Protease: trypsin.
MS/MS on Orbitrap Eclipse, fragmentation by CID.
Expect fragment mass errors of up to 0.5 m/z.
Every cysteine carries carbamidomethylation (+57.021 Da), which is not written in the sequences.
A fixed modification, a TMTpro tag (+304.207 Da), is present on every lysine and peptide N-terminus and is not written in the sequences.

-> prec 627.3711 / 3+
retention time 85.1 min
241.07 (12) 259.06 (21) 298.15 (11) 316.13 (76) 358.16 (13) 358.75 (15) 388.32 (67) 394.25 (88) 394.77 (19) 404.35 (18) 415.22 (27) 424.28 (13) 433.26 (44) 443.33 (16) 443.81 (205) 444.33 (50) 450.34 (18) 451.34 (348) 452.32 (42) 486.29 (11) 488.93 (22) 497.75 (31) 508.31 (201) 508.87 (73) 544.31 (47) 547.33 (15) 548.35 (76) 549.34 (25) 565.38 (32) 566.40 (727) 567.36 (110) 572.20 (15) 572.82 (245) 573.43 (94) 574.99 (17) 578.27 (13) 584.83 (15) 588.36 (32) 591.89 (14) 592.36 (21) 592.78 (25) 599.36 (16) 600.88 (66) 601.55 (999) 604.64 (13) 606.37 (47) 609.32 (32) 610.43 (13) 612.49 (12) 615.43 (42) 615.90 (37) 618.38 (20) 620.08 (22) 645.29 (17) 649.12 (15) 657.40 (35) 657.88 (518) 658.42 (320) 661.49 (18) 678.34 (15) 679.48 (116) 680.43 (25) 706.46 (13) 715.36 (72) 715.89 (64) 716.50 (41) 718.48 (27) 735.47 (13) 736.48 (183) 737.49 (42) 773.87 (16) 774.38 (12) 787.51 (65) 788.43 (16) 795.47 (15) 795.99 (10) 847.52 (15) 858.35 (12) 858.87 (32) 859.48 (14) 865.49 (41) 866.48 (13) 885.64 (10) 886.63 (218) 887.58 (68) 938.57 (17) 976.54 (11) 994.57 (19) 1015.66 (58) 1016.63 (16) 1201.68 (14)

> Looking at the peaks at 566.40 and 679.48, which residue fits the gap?
The gap comes to 113.08. The residue that fits is leucine or isoleucine (L/I), residue mass 113.08.

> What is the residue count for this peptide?
The peptide is 12 residues long.

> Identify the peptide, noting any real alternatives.
VALQAVEEGLDK
Probability correct: 0.99
Runners-up: none

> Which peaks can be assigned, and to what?
y1 451.34, y2 566.40, y3 679.48, y4 736.48, y5 865.49, y6++ 497.75, b3 588.36, b5 787.51, b5++ 394.25, b6 886.63, b6++ 443.81, b7 1015.66, b7++ 508.31, b8++ 572.82, b9++ 601.55, b10++ 657.88, b11++ 715.36, y2-H2O 548.35, y4-H2O 718.48, b9-H2O++ 592.36, y1 isotope 452.32, y2 isotope 567.36, y3 isotope 680.43, y4 isotope 737.49, b5 isotope 788.43, y5 isotope 866.48, b6 isotope 887.58, b7 isotope 1016.63